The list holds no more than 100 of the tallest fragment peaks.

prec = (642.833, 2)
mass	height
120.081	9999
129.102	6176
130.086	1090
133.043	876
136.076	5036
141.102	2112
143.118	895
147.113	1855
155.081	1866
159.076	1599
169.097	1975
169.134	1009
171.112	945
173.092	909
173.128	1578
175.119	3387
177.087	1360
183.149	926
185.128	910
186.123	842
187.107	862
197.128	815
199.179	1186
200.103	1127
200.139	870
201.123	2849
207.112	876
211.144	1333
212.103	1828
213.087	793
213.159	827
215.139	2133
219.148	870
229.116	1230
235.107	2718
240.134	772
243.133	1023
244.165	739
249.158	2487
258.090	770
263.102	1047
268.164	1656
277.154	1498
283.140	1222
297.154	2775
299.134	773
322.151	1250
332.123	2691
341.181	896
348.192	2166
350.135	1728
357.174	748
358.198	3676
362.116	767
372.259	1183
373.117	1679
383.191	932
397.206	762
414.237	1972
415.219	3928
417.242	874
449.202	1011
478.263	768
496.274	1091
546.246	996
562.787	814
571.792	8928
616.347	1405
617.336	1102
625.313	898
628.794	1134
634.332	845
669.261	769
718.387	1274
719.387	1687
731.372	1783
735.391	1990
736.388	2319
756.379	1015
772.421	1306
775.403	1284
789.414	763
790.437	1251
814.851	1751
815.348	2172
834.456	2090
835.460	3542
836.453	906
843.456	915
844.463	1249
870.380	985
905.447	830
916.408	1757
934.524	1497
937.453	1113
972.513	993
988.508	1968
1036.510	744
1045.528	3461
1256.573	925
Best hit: AAPGGSLDQALER
Confidence in the match: 99%
Mods: none; Molecular formula: C53H89N17O20; Share of listed intensity explained: 16%; Cleavages seen: 8 of 12; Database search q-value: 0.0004
Marked peaks: 175.119 y1+ +R | 417.242 y3+ +LE | 616.347 y5+ +QA | 731.372 y6+ +D | 844.463 y7+ +L | 988.508 y9+ +GS | 1045.528 y10+ +G | 571.792 y11++ +P | 240.134 b3+ +AAP | 297.154 b4+ +G | 562.787 y11-H2O++

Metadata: Peptides were generated by digestion with trypsin. Fragmentation by HCD.